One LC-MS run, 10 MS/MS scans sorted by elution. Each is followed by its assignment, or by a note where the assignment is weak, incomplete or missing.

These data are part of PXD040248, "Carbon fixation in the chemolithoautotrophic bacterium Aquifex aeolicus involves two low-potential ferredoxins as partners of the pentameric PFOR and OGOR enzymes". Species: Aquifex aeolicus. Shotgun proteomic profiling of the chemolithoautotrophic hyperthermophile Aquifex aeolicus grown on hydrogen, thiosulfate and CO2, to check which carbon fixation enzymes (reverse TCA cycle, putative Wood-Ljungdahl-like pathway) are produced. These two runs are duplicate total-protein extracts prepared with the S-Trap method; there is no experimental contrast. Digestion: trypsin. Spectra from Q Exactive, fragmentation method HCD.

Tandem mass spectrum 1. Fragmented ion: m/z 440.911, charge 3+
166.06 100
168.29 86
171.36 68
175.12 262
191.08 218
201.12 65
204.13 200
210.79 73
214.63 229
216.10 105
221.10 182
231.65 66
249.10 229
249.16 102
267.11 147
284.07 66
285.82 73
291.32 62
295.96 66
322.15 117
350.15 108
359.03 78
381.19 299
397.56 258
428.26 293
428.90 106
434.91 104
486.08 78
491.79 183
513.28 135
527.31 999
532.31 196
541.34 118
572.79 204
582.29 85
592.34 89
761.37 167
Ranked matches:
- EHALRGDLPGVR at M+1	very likely, 85%
- something else	long shot, 15%
PTMs: none
Chemical formula: C56H94N20O17
Explained intensity: 55%
Cleavages seen: 6 of 11
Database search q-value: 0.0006
Peak labels:
| m/z | ion |
|---|---|
| 527.31 | y10++ |
| 381.19 | b7-H2O++ |
| 428.26 | y4 |
| 175.12 | y1 |
| 397.56 | y11+++ |
| 214.63 | y4++ |
| 249.10 | b2-H2O |
| 491.79 | y9++ |
| 761.37 | b7-H2O |
| 267.11 | b2 |
| 541.34 | y5 |
| 434.91 | precursor-NH3+++ |

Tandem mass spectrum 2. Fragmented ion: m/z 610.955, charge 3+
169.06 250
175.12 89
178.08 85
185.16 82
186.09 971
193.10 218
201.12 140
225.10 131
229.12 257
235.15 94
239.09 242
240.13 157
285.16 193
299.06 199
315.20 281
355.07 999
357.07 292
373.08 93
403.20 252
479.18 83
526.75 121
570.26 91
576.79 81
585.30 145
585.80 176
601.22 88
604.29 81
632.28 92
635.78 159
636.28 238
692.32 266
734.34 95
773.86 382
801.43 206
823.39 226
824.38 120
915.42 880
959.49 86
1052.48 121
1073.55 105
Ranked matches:
- ANVYLMSHPEEAC[Propionamide]PAK	likely, 70%
- something else	long shot, 30%
Peak labels:
| m/z | ion |
|---|---|
| 186.09 | b2 |
| 915.42 | y8 |
| 773.86 | y13++ |
| 315.20 | y3 |
| 692.32 | y12++ |
| 169.06 | b2-NH3 |
| 636.28 | y11++ iso1 |
| 823.39 | y14++ |
| 285.16 | b3 |
| 635.78 | y11++ |
| 201.12 | y2-NH3 |
| 225.10 | int(SH) |
| 1052.48 | y9 |
| 526.75 | y9++ |
| 570.26 | y10++ |

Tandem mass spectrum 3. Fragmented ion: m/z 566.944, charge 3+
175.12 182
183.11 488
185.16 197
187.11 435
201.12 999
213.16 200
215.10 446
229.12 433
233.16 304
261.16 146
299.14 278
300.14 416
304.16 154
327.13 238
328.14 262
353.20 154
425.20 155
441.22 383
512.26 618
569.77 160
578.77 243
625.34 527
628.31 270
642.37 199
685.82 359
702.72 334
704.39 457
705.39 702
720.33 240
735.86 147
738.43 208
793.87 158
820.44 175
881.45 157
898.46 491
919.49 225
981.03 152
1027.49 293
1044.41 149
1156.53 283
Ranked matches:
- EVVDVEEC[Carbamidomethyl]LLAHER at M+1	near certain, 99%
PTMs: carbamidomethylation on C8
Chemical formula: C71H116N20O26S
Explained intensity: 53%
Cleavages seen: 12 of 13
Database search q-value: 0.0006
Peak labels:
| m/z | ion |
|---|---|
| 201.12 | a2 |
| 512.26 | y4 |
| 625.34 | y5 |
| 898.46 | y7 |
| 215.10 | int(VD) |
| 187.11 | int(VD-CO) |
| 229.12 | b2 |
| 441.22 | y3 |
| 685.82 | y11++ |
| 1027.49 | y8 |
| 1156.53 | y9 |
| 628.31 | y10++ |
| 578.77 | y9++ |
| 738.43 | y6 |
| 175.12 | y1 |
| 569.77 | y9-H2O++ |
| 425.20 | b4-H2O |
| 304.16 | y2 |

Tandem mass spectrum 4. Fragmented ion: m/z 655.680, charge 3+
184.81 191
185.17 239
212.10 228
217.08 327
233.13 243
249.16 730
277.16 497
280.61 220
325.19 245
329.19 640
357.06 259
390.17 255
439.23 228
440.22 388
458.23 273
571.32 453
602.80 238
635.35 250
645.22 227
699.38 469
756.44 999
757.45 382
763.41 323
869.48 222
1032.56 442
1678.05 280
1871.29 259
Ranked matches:
- KYFPVQPYELQIEPGR at M+1	very likely, 90%
PTMs: none
Chemical formula: C93H138N22O25
Explained intensity: 40%
Cleavages seen: 7 of 15
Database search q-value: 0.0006
Peak labels:
| m/z | ion |
|---|---|
| 329.19 | y3 |
| 277.16 | y5-H2O++ |
| 699.38 | y6 |
| 571.32 | y5 |
| 440.22 | y4-H2O |
| 763.41 | b6 |
| 458.23 | y4 |
| 635.35 | b5 |
| 325.19 | int(PVQ) |
| 439.23 | b3 |

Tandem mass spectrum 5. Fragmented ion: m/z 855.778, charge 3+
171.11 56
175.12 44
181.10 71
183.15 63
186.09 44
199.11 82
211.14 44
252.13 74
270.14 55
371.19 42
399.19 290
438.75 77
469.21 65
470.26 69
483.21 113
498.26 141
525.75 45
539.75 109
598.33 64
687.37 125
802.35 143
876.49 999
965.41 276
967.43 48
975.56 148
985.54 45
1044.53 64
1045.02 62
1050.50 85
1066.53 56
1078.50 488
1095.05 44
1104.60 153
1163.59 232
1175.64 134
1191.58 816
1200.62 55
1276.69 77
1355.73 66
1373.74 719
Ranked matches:
- VNATYGEEAGDAVLRELADFLRR	long shot, 30%
- something else	likely, 70%
Peak labels:
| m/z | ion |
|---|---|
| 1175.64 | y9 |
| 175.12 | y1 |

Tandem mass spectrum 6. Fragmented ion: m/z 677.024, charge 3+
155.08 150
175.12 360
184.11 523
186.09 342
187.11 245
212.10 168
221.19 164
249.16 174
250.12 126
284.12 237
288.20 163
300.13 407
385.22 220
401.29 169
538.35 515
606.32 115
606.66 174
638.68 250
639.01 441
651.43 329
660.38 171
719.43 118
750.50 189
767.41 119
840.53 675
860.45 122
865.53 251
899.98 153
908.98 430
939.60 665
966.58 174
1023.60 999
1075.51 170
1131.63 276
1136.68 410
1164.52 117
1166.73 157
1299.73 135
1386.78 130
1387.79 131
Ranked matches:
- NPPGEFSYLGTDVLHLIR at M+1	near certain, 99%
PTMs: none
Chemical formula: C93H142N24O27
Explained intensity: 63%
Cleavages seen: 16 of 17
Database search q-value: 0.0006
Peak labels:
| m/z | ion |
|---|---|
| 1023.60 | y9 |
| 184.11 | a2 |
| 538.35 | y4 |
| 639.01 | y17+++ iso1 |
| 908.98 | y16++ |
| 1136.68 | y10 |
| 175.12 | y1 |
| 651.43 | y5 |
| 865.53 | y7 |
| 638.68 | y17+++ |
| 284.12 | int(PGE) |
| 750.50 | y6 |
| 966.58 | y8 |
| 606.66 | y16+++ iso1 |
| 401.29 | y3 |
| 212.10 | b2 |
| 288.20 | y2 |
| 899.98 | y16-H2O++ |
| 155.08 | int(PG) |
| 1299.73 | y11 |
| 1387.79 | y12 iso1 |
| 1386.78 | y12 |
| 860.45 | y15++ |
| 767.41 | y13++ |
| 606.32 | y16+++ |

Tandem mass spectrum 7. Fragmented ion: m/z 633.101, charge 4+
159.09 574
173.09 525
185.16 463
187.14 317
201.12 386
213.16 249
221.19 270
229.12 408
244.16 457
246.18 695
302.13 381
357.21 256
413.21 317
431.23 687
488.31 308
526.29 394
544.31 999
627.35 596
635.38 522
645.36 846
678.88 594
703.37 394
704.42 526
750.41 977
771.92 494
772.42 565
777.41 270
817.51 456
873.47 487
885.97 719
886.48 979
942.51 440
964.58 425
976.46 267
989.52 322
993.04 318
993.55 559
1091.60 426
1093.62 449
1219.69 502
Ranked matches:
- KGSASITLDIWHKDILDFLEVK at M+1	near certain, 98%
PTMs: none
Chemical formula: C117H186N28O34
Explained intensity: 71%
Cleavages seen: 13 of 21
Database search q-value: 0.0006
Peak labels:
| m/z | ion |
|---|---|
| 544.31 | b6 |
| 886.48 | y14++ iso1 |
| 750.41 | y6 |
| 645.36 | b7 |
| 885.97 | y14++ |
| 246.18 | y2 |
| 431.23 | b5 |
| 627.35 | b7-H2O |
| 678.88 | y11++ |
| 159.09 | immonium W |
| 772.42 | y12++ iso1 |
| 993.55 | y16++ iso1 |
| 635.38 | y5 |
| 1219.69 | y10 |
| 771.92 | y12++ |
| 873.47 | b9 |
| 942.51 | y15++ |
| 1091.60 | y9 |
| 229.12 | int(LD) |
| 526.29 | b6-H2O |
| 201.12 | int(SI) |
| 993.04 | y16++ |
| 413.21 | b5-H2O |
| 488.31 | y4 |
| 357.21 | y3-H2O |

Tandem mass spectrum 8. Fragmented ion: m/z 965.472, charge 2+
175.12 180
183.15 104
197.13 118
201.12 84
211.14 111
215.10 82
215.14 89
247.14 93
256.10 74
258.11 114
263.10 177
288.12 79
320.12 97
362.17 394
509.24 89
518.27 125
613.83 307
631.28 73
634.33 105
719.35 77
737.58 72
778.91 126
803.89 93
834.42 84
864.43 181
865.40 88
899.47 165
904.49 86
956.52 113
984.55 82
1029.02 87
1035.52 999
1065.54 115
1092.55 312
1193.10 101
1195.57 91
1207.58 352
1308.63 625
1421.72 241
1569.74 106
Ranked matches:
- FDVFITD[Carbamidomethyl]PPETFAAFR	toss-up, 40%
- something else	toss-up, 60%
Peak labels:
| m/z | ion |
|---|---|
| 1035.52 | y9 |
| 1308.63 | y11 |
| 362.17 | b3 |
| 1207.58 | y10 |
| 1421.72 | y12 |
| 175.12 | y1 |
| 263.10 | b2 |
| 518.27 | y9++ |
| 197.13 | int(IT-H2O) |
| 247.14 | int(VF) |
| 509.24 | b4 |
| 215.14 | int(IT) |
| 834.42 | y14++ |
| 215.10 | int(DV) |

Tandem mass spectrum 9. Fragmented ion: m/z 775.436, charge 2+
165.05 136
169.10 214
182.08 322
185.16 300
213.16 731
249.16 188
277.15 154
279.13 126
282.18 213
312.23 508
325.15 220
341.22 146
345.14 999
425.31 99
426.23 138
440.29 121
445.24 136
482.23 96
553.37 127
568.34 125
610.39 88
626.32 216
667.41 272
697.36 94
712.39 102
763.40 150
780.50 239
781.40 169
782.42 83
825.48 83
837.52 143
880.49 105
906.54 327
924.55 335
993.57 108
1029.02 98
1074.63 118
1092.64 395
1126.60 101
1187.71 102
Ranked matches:
- VLVIGAGGLGSPALYY	near certain, 99%
PTMs: none
Chemical formula: C74H116N16O20
Explained intensity: 76%
Cleavages seen: 12 of 15
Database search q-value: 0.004
Peak labels:
| m/z | ion |
|---|---|
| 345.14 | y2 |
| 213.16 | b2 |
| 312.23 | b3 |
| 1092.64 | b13 |
| 924.55 | b11 |
| 906.54 | b11-H2O |
| 182.08 | y1 |
| 185.16 | a2 |
| 667.41 | b8 |
| 780.50 | b9 |
| 626.32 | y5 |
| 169.10 | int(PA) |
| 282.18 | int(PAL) |
| 249.16 | int(LY-CO) |
| 277.15 | int(LY) |
| 341.22 | int(VIGA) |
| 837.52 | b10 |
| 445.24 | int(PALY) |
| 553.37 | b6 |
| 1074.63 | b13-H2O |
| 1187.71 | b14-H2O |
| 425.31 | b4 |
| 610.39 | b7 |

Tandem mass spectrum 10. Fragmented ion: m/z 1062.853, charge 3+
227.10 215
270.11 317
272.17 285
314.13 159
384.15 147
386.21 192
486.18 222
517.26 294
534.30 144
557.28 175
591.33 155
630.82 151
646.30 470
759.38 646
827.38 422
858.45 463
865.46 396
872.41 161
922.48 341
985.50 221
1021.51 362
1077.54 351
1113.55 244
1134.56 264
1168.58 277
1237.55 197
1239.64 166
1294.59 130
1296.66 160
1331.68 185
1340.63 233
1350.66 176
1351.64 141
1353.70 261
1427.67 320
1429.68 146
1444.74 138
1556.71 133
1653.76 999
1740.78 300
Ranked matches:
- AIGVDTGGSNIQFALSPESGDFYVIEMNPR at M+2	near certain, 99%
PTMs: none
Chemical formula: C140H214N36O47S
Explained intensity: 63%
Cleavages seen: 16 of 29
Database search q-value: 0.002
Peak labels:
| m/z | ion |
|---|---|
| 1653.76 | y14 |
| 759.38 | y6 |
| 646.30 | y5 |
| 858.45 | y7 |
| 827.38 | y14++ |
| 1021.51 | y8 |
| 1427.67 | y12 |
| 1740.78 | y15 |
| 517.26 | y4 |
| 272.17 | y2 |
| 1168.58 | y9 |
| 1113.55 | b12 |
| 1340.63 | y11 |
| 486.18 | int(PESGD) |
| 985.50 | b11 |
| 227.10 | int(PE) |
| 386.21 | y3 |
| 872.41 | b10 |
| 314.13 | int(SPE) |
| 1444.74 | b15 |
| 1556.71 | y13 |